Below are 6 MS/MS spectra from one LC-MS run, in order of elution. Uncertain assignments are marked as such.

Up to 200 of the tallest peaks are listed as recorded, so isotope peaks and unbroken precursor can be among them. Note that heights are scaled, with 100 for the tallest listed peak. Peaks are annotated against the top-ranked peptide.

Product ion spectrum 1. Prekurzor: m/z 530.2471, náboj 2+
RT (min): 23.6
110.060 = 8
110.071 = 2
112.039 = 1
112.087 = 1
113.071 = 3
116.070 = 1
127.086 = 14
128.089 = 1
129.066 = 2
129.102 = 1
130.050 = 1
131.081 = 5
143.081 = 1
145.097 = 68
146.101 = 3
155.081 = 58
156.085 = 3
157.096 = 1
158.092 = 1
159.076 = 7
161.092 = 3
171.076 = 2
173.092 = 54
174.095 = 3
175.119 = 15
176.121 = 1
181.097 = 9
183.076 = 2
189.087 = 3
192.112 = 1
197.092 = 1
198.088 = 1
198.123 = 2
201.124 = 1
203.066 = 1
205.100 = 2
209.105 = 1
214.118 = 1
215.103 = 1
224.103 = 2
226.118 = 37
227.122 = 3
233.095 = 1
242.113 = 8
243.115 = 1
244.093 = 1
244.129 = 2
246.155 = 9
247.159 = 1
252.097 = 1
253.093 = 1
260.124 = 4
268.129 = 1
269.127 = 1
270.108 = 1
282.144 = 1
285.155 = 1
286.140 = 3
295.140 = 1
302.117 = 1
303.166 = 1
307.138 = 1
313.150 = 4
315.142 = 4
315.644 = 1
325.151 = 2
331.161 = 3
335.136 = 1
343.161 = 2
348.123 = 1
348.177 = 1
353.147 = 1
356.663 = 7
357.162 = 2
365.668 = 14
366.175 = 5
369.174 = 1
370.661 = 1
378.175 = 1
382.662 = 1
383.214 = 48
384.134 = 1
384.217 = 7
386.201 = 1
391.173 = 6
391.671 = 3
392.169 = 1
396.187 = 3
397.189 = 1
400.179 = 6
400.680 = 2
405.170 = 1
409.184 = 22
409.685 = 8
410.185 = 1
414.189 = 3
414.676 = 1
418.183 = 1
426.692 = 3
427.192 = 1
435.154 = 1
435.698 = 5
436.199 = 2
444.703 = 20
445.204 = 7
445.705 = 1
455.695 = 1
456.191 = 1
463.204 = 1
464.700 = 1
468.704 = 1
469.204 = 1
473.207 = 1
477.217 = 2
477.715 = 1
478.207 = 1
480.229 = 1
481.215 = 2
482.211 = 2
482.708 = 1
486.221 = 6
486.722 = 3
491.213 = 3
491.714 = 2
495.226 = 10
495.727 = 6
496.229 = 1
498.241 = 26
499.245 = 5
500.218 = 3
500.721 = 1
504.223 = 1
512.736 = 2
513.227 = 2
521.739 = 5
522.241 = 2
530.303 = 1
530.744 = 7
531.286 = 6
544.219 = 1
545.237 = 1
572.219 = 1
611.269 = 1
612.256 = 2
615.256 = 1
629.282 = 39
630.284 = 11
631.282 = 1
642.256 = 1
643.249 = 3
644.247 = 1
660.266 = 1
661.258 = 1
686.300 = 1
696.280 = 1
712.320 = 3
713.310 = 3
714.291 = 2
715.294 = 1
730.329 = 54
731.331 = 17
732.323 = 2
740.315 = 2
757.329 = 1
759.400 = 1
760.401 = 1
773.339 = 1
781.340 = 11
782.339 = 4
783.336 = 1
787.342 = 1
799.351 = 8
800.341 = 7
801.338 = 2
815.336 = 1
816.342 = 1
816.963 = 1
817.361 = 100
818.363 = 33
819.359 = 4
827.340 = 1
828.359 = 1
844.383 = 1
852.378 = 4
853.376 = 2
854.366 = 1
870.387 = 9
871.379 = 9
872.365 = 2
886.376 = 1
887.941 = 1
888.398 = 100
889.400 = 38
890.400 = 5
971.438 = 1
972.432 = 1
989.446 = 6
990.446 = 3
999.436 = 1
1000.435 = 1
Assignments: no ion series assigned
Suggested sequence: unidentified
Measured neutral mass: 1058.480 Da

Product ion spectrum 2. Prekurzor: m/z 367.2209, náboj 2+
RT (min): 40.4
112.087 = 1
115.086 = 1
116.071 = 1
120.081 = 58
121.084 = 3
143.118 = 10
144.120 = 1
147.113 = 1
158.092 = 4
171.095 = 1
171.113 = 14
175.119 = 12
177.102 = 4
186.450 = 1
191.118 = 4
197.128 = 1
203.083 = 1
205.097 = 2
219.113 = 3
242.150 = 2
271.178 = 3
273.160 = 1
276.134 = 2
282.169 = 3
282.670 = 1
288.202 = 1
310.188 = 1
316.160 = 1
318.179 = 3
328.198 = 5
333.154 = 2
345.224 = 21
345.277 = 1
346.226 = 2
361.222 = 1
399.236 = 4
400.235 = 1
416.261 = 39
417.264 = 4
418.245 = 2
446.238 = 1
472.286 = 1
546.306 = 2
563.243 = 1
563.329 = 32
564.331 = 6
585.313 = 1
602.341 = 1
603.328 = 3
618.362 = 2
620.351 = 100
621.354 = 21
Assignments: 112.087 = imm. R-NH3, 120.081 = imm. F, 121.084 = imm. F isotope, 143.118 = a2, 144.120 = a2 isotope, 158.092 = y1-NH3, 171.113 = b2, 175.119 = y1, 177.102 = internal GF-CO, 191.118 = internal FA-CO, 205.097 = internal GF, 219.113 = internal FA, 242.150 = internal AGL, 271.178 = y2-NH3, 276.134 = internal GFA, 282.169 = y5²⁺, 282.670 = y5²⁺ isotope, 288.202 = y2, 318.179 = b3, 328.198 = y3-NH3, 333.154 = internal GFAG, 345.224 = y3, 346.226 = y3 isotope, 399.236 = y4-NH3, 416.261 = y4, 417.264 = y4 isotope, 418.245 = a5, 446.238 = b5, 546.306 = y5-NH3, 563.329 = y5, 564.331 = y5 isotope, 603.328 = y6-NH3, 620.351 = y6, 621.354 = y6 isotope
Suggested sequence: LGFAGLR
Estimated confidence: fairly high, 90%
From protein: Chronophin (Pdxp, P60487)
Measured neutral mass: 732.427 Da

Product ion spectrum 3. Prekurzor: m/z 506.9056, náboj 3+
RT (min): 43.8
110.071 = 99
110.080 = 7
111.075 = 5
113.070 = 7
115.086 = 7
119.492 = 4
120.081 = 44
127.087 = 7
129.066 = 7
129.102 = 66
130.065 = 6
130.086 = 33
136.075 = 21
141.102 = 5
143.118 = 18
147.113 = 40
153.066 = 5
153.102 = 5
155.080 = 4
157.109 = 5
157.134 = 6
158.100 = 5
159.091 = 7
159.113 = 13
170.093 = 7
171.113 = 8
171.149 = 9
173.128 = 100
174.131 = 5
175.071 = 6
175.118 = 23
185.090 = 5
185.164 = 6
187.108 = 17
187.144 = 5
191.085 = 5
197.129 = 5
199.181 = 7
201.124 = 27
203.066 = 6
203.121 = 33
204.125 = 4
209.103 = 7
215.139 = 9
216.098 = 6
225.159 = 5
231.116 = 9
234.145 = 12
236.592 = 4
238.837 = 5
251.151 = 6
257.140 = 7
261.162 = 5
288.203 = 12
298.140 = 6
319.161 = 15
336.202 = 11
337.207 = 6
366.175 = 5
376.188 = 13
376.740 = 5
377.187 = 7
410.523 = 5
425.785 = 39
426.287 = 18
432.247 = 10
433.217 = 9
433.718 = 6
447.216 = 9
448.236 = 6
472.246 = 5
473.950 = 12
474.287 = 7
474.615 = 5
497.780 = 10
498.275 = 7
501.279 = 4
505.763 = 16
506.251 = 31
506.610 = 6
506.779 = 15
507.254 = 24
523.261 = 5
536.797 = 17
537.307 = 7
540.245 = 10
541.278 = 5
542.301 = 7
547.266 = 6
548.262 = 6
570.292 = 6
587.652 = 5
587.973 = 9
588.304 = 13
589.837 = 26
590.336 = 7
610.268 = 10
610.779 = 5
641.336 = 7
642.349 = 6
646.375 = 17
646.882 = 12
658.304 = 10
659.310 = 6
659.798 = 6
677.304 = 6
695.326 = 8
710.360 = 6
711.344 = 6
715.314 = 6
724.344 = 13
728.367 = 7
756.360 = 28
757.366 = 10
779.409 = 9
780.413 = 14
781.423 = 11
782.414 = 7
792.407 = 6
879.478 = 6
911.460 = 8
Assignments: no ion series assigned
Suggested sequence: no confident match
Measured neutral mass: 1517.695 Da

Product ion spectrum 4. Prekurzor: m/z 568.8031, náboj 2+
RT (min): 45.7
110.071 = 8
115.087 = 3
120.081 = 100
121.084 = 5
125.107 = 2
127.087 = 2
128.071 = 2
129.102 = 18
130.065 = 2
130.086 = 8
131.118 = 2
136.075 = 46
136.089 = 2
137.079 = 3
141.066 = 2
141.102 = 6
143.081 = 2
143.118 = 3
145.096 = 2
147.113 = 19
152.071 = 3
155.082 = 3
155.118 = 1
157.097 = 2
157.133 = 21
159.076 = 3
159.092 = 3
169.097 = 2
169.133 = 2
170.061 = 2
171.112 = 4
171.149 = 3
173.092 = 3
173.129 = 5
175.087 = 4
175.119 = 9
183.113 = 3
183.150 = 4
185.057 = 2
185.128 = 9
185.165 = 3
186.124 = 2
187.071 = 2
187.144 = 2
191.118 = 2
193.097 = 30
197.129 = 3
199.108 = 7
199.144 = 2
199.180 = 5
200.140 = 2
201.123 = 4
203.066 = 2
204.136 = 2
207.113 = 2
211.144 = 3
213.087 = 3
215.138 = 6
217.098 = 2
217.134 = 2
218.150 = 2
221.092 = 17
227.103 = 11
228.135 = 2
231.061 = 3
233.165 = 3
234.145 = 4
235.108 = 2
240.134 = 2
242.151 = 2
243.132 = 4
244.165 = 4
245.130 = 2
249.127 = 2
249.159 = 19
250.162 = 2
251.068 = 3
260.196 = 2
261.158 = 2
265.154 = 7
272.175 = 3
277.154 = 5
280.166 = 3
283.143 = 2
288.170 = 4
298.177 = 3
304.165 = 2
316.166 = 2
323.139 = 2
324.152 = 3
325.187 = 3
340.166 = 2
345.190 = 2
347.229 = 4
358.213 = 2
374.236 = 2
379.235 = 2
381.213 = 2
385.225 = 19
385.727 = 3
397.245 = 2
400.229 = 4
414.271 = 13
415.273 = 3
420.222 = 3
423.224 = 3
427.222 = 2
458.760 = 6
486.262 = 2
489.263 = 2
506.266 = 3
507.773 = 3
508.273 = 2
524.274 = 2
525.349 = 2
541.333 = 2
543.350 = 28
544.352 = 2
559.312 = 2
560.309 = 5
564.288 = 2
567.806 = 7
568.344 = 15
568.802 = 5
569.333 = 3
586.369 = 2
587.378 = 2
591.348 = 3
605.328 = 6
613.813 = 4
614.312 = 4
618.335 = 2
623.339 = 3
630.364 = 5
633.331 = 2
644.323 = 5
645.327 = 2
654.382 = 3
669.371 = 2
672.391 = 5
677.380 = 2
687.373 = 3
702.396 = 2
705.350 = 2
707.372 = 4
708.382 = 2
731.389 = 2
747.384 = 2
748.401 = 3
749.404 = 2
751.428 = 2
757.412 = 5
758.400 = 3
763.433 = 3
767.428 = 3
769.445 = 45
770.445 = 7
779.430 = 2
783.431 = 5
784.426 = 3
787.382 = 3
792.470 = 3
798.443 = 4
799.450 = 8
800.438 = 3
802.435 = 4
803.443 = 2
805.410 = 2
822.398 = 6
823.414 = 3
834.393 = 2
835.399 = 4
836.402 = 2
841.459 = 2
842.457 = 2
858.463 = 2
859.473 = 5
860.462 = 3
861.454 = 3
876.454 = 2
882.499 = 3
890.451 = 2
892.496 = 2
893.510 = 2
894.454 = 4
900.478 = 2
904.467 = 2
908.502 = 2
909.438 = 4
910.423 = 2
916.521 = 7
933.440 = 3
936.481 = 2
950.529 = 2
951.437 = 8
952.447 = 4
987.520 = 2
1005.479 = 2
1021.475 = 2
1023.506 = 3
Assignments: 120.081 = imm. F, 121.084 = imm. F isotope, 129.102 = y1-H2O, 130.086 = y1-NH3, 136.075 = imm. Y, 137.079 = imm. Y isotope, 147.113 = y1, 169.133 = internal PV-CO, 173.129 = internal VT-CO, 183.113 = internal VT-H2O, 193.097 = a2, 197.129 = internal PV, 199.108 = internal PE-CO, 201.123 = internal VT, 217.134 = internal FP-CO, 221.092 = b2, 227.103 = internal PE, 245.130 = internal FP, 272.175 = y5²⁺, 280.166 = internal PVT-H2O, 298.177 = internal PVT, 340.166 = a3, 347.229 = y3, 385.225 = y7²⁺, 385.727 = y7²⁺ isotope, 397.245 = internal PVTV, 423.224 = internal PEPV, 458.760 = y8²⁺, 524.274 = internal PEPVT, 543.350 = y5, 544.352 = y5 isotope, 568.802 = prec²⁺, 623.339 = internal PEPVTV, 654.382 = y6-H2O, 672.391 = y6, 751.428 = y7-H2O, 769.445 = y7, 770.445 = y7 isotope, 916.521 = y8
Suggested sequence: GYFPEPVTVK
Estimated confidence: fairly high, 85%
Measured neutral mass: 1135.592 Da

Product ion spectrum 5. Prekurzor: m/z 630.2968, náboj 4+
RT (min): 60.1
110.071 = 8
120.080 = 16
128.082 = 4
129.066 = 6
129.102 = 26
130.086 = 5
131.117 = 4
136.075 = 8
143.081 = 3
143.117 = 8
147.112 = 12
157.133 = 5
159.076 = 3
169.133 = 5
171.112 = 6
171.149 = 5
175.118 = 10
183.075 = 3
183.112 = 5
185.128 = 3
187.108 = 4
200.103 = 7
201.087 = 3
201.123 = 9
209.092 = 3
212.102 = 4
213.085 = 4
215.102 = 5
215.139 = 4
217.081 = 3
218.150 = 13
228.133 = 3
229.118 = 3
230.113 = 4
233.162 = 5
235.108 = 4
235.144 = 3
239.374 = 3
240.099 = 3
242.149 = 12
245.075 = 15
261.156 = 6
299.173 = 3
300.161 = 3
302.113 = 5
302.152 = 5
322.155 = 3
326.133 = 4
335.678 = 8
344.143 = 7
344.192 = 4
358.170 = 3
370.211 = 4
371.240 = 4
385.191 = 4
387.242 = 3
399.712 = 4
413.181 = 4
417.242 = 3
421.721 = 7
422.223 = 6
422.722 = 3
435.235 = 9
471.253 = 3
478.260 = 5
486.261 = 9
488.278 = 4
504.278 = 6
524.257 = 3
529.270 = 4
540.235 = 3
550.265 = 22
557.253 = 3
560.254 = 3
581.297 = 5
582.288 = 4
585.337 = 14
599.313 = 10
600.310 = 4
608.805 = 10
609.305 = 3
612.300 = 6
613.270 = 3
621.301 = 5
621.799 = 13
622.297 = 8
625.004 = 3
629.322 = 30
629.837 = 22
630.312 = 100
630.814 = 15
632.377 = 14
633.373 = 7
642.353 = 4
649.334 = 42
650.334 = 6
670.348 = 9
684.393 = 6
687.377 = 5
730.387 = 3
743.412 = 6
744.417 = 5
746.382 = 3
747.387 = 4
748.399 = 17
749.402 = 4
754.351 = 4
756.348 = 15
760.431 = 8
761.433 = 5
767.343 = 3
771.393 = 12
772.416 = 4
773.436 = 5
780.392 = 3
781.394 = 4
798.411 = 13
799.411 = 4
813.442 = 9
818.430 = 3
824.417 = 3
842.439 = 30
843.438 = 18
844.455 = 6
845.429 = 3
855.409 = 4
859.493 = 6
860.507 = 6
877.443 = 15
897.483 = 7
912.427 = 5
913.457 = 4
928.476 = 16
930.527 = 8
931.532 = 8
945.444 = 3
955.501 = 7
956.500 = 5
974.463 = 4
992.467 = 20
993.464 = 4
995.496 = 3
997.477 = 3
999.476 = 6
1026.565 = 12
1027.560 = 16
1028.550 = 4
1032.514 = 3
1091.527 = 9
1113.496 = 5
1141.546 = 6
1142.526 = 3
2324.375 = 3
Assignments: no ion series assigned
Suggested sequence: unassigned
Measured neutral mass: 2517.158 Da
A peptide near this m/z would explain some peaks: GSRVEIEAIAVQGPFIKA, 3+, precursor 629.02. Ions: 218.150 = y2, 529.270 = b5, 632.377 = y6, 642.353 = b6, 760.431 = y7, 842.439 = b8

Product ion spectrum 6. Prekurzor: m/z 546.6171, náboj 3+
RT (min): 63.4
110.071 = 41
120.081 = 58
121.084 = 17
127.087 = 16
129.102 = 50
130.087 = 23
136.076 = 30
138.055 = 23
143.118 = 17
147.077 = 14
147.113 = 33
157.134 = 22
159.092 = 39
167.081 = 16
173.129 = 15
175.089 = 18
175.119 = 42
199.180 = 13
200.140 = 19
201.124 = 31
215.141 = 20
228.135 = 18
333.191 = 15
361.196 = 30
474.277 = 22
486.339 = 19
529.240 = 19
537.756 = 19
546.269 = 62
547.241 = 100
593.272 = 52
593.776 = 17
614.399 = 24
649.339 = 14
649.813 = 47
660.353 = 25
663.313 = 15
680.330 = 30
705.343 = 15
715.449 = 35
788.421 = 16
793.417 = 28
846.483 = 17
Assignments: no ion series assigned
Suggested sequence: unassigned
Measured neutral mass: 1636.829 Da
A peptide near this m/z would explain some peaks: SIHGVGELMTQVVLR, 3+, precursor 546.97. Ions: 175.119 = y1, 201.124 = b2, 486.339 = y4, 614.399 = y5, 715.449 = y6, 793.417 = b8, 846.483 = y7

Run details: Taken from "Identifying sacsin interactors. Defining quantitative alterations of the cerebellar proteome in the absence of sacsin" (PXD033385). The study covers Homo sapiens and Mus musculus. The study asks what sacsin, the protein lost in the neurodegenerative ataxia ARSACS, does in neurons. Endogenous sacsin was immunoprecipitated from SH-SY5Y cells differentiated into neurons, with SACS knockout cells as the negative control, to find its interactors. Label-free proteomics compared cerebella of 5-month-old Sacs knockout and wild-type mice (3 each, each injected twice). Conditions of this sample: strain: C57BL/6; material: cerebellum; genotype: Sacs knockout; extract: whole tissue lysate (8 M urea); method: Orbitrap Exploris 480. The proteins were cleaved with trypsin. Fragmentation method: HCD.